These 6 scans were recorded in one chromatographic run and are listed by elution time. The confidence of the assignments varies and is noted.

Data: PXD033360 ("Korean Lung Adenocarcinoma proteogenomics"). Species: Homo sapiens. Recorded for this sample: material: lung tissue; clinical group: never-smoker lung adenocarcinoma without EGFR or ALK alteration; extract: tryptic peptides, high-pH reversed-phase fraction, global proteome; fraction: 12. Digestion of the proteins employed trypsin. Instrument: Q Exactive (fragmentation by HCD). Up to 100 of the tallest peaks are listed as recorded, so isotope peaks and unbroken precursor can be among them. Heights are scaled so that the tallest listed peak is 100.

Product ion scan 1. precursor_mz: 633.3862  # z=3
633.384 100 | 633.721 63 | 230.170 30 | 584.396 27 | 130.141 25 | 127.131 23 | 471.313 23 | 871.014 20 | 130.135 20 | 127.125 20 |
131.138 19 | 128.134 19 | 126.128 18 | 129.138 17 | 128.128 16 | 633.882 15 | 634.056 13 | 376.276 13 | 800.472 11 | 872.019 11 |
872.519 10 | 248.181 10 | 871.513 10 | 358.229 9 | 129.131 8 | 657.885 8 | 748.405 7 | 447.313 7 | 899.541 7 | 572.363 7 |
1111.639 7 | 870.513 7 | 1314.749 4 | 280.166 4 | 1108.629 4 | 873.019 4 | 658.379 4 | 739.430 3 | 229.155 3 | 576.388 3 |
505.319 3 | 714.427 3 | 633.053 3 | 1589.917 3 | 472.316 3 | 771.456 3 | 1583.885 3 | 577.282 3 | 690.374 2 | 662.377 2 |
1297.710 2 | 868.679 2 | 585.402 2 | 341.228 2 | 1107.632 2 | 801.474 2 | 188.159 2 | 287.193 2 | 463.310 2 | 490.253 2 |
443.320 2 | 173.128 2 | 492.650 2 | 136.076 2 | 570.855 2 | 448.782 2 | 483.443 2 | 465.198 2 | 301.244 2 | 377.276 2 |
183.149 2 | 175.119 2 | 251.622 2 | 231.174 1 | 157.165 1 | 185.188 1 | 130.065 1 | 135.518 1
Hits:
1) (tmt)-GALLPLSIRDGEAK(tmt) (confidence 99%)
Assignments: y1 = 376.276, y2 = 447.313, y5 = 748.405, y10 = 1314.749, y10 2+ = 657.885, y11 2+ = 714.427, b1 = 287.193, b2 = 358.229, b3 = 471.313, b4 = 584.396, y3-NH3 2+ = 280.166, a3 = 443.320, precursor 3+ = 633.384, intact tag = 230.170, reporter ion = 126.128, reporter ion = 127.125, reporter ion = 127.131, reporter ion = 128.128, reporter ion = 128.134, reporter ion = 129.131, reporter ion = 129.138, reporter ion = 130.135, reporter ion = 130.141, reporter ion = 131.138, intact tag 13C = 231.174, y1 13C = 377.276, b3 13C = 472.316, b4 13C = 585.402, precursor 3+ 13C = 633.721, precursor 3+ 13C2 = 634.056

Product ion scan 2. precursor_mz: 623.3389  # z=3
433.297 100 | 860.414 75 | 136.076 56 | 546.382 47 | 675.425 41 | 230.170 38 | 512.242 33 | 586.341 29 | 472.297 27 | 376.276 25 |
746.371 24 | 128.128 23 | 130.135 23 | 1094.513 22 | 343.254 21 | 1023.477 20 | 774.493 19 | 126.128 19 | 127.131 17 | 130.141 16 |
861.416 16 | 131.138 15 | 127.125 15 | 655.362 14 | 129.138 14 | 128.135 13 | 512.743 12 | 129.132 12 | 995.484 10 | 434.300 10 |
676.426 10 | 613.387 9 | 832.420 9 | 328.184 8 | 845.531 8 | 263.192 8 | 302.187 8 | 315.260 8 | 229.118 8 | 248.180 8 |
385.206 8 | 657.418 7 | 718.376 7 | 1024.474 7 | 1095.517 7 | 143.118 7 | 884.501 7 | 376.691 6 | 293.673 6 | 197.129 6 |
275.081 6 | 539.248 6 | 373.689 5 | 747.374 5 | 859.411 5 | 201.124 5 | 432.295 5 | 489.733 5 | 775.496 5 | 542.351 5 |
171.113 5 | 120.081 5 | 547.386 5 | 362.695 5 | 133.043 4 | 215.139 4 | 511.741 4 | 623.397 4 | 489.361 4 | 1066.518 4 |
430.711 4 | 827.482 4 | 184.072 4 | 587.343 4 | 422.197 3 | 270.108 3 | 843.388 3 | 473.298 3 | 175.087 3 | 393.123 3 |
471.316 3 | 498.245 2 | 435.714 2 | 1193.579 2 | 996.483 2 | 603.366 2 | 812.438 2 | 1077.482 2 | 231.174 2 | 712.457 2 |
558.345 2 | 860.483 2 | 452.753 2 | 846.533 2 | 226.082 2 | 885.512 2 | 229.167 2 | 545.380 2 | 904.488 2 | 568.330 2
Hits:
1) (tmt)-LENC(cam)NYAVELGK(tmt) (confidence 60%)
2) (tmt)-IENC(cam)NYAVELGK(tmt) (confidence 35%)
Leucine and isoleucine cannot be told apart here.
Assignments for the first candidate: y1 = 376.276, y2 = 433.297, y3 = 546.382, y4 = 675.425, y5 = 774.493, y6 = 845.531, b1 = 343.254, b2 = 472.297, b3 = 586.341, b4 = 746.371, b5 = 860.414, b6 = 1023.477, b7 = 1094.513, b8 = 1193.579, y4-H2O = 657.418, b3-H2O = 568.330, b5-NH3 = 843.388, b7-NH3 = 1077.482, a1 = 315.260, a3 = 558.345, a4 = 718.376, a5 = 832.420, a6 = 995.484, a7 = 1066.518, int. AV-CO = 143.118, int. AV = 171.113, int. VE-CO = 201.124, int. VE = 229.118, int. NC(cam) = 275.081, imm C(cam) = 133.043, imm Y = 136.076, intact tag = 230.170, reporter ion = 126.128, reporter ion = 127.125, reporter ion = 127.131, reporter ion = 128.128, reporter ion = 128.135, reporter ion = 129.132, reporter ion = 129.138, reporter ion = 130.135, reporter ion = 130.141, reporter ion = 131.138, intact tag 13C = 231.174, y2 13C = 434.300, b2 13C = 473.298, y3 13C = 547.386, b3 13C = 587.343, y4 13C = 676.426, b4 13C = 747.374, y5 13C = 775.496, y6 13C = 846.533, b5 13C = 861.416, a6 13C = 996.483, b6 13C = 1024.474, b7 13C = 1095.517

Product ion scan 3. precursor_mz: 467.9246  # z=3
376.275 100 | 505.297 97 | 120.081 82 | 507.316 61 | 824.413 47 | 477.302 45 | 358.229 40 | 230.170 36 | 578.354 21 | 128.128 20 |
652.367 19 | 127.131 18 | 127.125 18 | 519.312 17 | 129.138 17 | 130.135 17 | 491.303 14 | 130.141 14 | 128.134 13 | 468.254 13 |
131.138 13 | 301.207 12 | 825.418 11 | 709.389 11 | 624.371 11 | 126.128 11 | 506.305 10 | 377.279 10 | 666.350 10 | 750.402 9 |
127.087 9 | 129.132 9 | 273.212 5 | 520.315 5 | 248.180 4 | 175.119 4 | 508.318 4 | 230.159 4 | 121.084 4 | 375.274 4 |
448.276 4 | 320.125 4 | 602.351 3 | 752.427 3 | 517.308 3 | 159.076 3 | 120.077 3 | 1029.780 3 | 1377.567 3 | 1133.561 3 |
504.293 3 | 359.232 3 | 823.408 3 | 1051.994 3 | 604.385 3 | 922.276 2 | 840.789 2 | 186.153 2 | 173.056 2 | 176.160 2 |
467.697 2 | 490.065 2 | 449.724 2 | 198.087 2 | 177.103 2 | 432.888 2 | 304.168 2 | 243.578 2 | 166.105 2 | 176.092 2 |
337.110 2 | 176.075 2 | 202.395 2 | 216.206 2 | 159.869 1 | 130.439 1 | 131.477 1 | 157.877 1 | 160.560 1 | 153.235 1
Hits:
1) (tmt)-AGFFGDAMK(tmt) (confidence 99%)
Assignments: y1 = 376.275, y2 = 507.316, y3 = 578.354, y5 = 750.402, b1 = 301.207, b2 = 358.229, b3 = 505.297, b4 = 652.367, b5 = 709.389, b6 = 824.413, a1 = 273.212, a3 = 477.302, a4 = 624.371, int. GD = 173.056, int. FGD = 320.125, imm F = 120.081, intact tag = 230.170, reporter ion = 126.128, reporter ion = 127.125, reporter ion = 127.131, reporter ion = 128.128, reporter ion = 128.134, reporter ion = 129.132, reporter ion = 129.138, reporter ion = 130.135, reporter ion = 130.141, reporter ion = 131.138, imm F 13C = 121.084, b2 13C = 359.232, y1 13C = 377.279, b3 13C = 506.305, y2 13C = 508.318, b6 13C = 825.418

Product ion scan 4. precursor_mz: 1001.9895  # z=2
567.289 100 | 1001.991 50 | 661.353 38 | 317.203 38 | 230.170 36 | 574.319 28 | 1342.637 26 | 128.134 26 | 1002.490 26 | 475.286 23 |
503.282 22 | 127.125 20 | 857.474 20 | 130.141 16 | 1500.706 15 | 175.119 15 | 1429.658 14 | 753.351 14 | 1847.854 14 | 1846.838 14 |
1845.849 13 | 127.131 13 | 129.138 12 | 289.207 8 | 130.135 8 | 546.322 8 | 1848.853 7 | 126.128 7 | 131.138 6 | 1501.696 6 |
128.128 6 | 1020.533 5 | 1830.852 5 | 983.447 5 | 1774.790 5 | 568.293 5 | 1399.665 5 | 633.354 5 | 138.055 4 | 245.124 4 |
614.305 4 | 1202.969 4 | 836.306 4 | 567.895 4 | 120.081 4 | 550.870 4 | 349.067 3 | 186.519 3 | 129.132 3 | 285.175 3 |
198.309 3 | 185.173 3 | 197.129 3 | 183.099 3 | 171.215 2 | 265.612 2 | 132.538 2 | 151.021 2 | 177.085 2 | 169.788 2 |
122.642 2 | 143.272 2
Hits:
1) (tmt)-SWASPVYTEADGTFSR (confidence 99%)
Assignments: y1 = 175.119, y5 = 567.289, y7 = 753.351, y9 = 983.447, y12 = 1342.637, y13 = 1429.658, y14 = 1500.706, b1 = 317.203, b2 = 503.282, b3 = 574.319, b4 = 661.353, b6 = 857.474, b7 = 1020.533, y2-NH3 = 245.124, a1 = 289.207, a2 = 475.286, a3 = 546.322, a4 = 633.354, precursor 2+ = 1001.991, int. PV = 197.129, imm F = 120.081, intact tag = 230.170, reporter ion = 126.128, reporter ion = 127.125, reporter ion = 127.131, reporter ion = 128.128, reporter ion = 128.134, reporter ion = 129.132, reporter ion = 129.138, reporter ion = 130.135, reporter ion = 130.141, reporter ion = 131.138, y5 13C = 568.293, precursor 2+ 13C = 1002.490

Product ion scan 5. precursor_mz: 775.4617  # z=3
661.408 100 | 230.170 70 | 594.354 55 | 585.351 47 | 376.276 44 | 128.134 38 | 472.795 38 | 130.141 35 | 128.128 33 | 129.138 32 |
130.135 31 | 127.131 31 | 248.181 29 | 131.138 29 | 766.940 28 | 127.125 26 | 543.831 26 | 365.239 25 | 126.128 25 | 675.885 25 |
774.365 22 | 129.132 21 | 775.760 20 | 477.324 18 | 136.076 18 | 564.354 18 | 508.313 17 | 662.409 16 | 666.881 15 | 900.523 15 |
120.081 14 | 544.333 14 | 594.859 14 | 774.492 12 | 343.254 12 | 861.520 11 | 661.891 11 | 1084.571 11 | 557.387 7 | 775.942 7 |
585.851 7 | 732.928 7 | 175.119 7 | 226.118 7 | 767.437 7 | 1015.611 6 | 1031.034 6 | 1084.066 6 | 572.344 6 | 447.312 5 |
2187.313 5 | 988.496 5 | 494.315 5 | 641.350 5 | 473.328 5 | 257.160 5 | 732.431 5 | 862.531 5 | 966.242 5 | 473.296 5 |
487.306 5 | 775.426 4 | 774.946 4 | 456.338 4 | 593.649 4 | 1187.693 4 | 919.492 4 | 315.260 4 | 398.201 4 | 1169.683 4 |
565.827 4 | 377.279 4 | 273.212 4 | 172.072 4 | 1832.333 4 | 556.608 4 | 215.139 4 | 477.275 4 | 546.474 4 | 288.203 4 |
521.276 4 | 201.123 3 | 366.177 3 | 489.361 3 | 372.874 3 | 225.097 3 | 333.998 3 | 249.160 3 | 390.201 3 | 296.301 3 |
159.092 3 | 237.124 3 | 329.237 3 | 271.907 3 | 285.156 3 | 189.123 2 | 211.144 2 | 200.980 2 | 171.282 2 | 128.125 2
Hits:
1) (tmt)-K(tmt)LEDAATYLSLPSTK(tmt) (confidence 98%)
Assignments: y1 = 376.276, y2 = 477.324, y3 = 564.354, y4 = 661.408, y6 = 861.520, b4 2+ = 472.795, b5 = 1015.611, b5 2+ = 508.313, b6 2+ = 543.831, b7 = 1187.693, b7 2+ = 594.354, b8 2+ = 675.885, b9 2+ = 732.431, b7-H2O = 1169.683, b7-H2O 2+ = 585.351, b8-H2O 2+ = 666.881, b10-H2O 2+ = 766.940, int. LS = 201.123, int. LP = 211.144, imm Y = 136.076, intact tag = 230.170, reporter ion = 126.128, reporter ion = 127.125, reporter ion = 127.131, reporter ion = 128.125, reporter ion = 128.128, reporter ion = 128.134, reporter ion = 129.132, reporter ion = 129.138, reporter ion = 130.135, reporter ion = 130.141, reporter ion = 131.138, y1 13C = 377.279, b4 2+ 13C = 473.296, b6 2+ 13C = 544.333, b7-H2O 2+ 13C = 585.851, b7 2+ 13C = 594.859, y4 13C = 662.409, b9 2+ 13C = 732.928, b10-H2O 2+ 13C = 767.437, y6 13C = 862.531

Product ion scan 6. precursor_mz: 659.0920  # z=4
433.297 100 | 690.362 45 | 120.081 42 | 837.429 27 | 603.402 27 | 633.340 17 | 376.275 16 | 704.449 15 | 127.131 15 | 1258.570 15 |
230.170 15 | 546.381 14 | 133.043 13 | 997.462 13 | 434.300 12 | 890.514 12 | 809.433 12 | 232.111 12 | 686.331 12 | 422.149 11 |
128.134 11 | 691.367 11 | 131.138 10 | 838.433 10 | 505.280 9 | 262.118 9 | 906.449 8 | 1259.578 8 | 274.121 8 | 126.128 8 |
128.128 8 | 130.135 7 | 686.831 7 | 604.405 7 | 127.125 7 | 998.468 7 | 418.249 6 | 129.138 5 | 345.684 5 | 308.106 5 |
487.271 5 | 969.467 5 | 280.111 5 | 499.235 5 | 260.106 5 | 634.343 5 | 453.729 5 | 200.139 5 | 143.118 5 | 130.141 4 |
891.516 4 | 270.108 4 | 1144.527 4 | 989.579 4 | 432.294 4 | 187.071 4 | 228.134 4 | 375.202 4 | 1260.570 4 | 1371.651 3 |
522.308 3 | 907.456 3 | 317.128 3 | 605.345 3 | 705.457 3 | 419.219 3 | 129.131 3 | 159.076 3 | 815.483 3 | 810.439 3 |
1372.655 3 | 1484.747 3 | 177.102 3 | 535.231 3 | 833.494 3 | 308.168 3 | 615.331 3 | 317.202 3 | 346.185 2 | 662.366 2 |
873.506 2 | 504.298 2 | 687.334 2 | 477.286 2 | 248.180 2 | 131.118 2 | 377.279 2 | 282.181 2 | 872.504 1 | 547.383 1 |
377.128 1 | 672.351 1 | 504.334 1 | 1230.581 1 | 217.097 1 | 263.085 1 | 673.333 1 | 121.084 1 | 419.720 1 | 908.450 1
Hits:
1) (tmt)-STSQGFC(cam)FNILC(cam)VGETGIGK(tmt) (confidence 99%)
Assignments: y1 = 376.275, y2 = 433.297, y3 = 546.381, y4 = 603.402, y5 = 704.449, y6 = 833.494, y7 = 890.514, y8 = 989.579, b1 = 317.202, b2 = 418.249, b3 = 505.280, b4 = 633.340, b5 = 690.362, b6 = 837.429, b7 = 997.462, b8 = 1144.527, b9 = 1258.570, b10 = 1371.651, b11 = 1484.747, y6-H2O = 815.483, y7-H2O = 872.504, b3-H2O = 487.271, b4-H2O = 615.331, b5-H2O = 672.351, b5-NH3 = 673.333, a3 = 477.286, a4 = 605.345, a5 = 662.366, a6 = 809.433, a7 = 969.467, a9 = 1230.581, int. TG = 159.076, int. GE = 187.071, int. NI-CO = 200.139, int. NI = 228.134, int. C(cam)V-CO = 232.111, int. C(cam)V = 260.106, int. FN = 262.118, int. LC(cam) = 274.121, int. FC(cam)-CO = 280.111, int. FC(cam) = 308.106, int. C(cam)VG = 317.128, int. FNI = 375.202, int. C(cam)FN = 422.149, int. C(cam)FNI = 535.231, imm F = 120.081, imm C(cam) = 133.043, intact tag = 230.170, reporter ion = 126.128, reporter ion = 127.125, reporter ion = 127.131, reporter ion = 128.128, reporter ion = 128.134, reporter ion = 129.131, reporter ion = 129.138, reporter ion = 130.135, reporter ion = 130.141, reporter ion = 131.138, imm F 13C = 121.084, y1 13C = 377.279, y2 13C = 434.300, y3 13C = 547.383, y4 13C = 604.405, b4 13C = 634.343, b5 13C = 691.367, y5 13C = 705.457, a6 13C = 810.439, b6 13C = 838.433, y7-H2O 13C = 873.506, y7 13C = 891.516, b7 13C = 998.468, b9 13C = 1259.578, b9 13C2 = 1260.570, b10 13C = 1372.655